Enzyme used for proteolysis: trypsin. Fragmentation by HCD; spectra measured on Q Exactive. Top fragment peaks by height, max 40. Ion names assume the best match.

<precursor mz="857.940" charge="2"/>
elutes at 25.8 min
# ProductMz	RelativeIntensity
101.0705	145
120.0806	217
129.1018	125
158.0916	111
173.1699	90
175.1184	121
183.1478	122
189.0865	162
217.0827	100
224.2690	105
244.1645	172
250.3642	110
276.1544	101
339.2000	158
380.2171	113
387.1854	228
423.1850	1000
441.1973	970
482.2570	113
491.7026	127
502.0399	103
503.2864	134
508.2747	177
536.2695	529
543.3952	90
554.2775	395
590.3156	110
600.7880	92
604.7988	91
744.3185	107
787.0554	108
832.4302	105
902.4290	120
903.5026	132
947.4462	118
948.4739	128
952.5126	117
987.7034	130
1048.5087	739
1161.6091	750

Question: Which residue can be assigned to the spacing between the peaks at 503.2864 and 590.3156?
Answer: The gap is 87.0292, which matches serine (S), residue mass 87.0320.

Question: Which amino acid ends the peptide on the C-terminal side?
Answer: K, lysine.

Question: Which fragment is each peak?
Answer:
| m/z | ion |
|---|---|
| 101.0705 | immonium Q |
| 129.1018 | y1-H2O |
| 189.0865 | int DT-CO |
| 217.0827 | int DT |
| 276.1544 | y2 |
| 423.1850 | b4-H2O |
| 441.1973 | b4 |
| 503.2864 | y4 |
| 536.2695 | b5-H2O |
| 554.2775 | b5 |
| 590.3156 | y5 |
| 832.4302 | y7 |
| 1048.5087 | y9 |
| 1161.6091 | y10 |

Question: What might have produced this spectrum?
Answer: (-17.03)-QLDTILTDELSNIEK, high

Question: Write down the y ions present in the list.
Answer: y2, y4, y5, y7, y9 and y10.